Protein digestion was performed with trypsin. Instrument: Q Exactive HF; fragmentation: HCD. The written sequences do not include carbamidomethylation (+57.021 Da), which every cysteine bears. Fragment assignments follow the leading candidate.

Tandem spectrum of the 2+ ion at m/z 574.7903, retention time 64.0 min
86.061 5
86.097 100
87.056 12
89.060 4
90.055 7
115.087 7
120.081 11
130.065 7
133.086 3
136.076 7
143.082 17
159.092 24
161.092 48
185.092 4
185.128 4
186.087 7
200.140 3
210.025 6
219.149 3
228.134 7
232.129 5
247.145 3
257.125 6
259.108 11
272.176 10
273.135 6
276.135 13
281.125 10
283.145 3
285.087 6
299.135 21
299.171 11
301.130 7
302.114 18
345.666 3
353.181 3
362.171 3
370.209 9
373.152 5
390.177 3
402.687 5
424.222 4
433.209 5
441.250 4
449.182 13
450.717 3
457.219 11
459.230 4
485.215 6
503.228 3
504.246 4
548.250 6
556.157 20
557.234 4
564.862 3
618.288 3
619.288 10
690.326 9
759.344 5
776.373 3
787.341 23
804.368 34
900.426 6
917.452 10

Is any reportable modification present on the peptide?
Modifications to report: none.

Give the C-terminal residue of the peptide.
Alanine, written A.

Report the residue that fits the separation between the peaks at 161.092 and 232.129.
Gap: 71.037 | Match: alanine (A) | Residue mass: 71.037

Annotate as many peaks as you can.
ion	m/z
y1 +A	90.06
y2 +A	161.09
y3 +A	232.13
b2 +WD	302.11
b3 +F	449.18
b4 +V	548.25
b5 +A	619.29
b6 +A	690.33
b7 +N	804.37
b8 +L	917.45
y2-H2O	143.08
b7-NH3	787.34
b8-NH3	900.43
a7	776.37
int(LA)	185.13
int(AN)	186.09
int(NL-CO)	200.14
int(FV-CO)	219.15
int(NL)	228.13
int(FV)	247.15
int(AAN)	257.13
int(ANL)	299.17
int(DFV)	362.17
int(AANL)	370.21
int(DFVA)	433.21
immonium L/I	86.10
immonium N	87.06
immonium F	120.08
immonium W	159.09

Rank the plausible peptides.
WDFVAANLAAA
Confidence: 99%

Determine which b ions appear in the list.
b2, b3, b4, b5, b6, b7 and b8.

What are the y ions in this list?
y1, y2 and y3.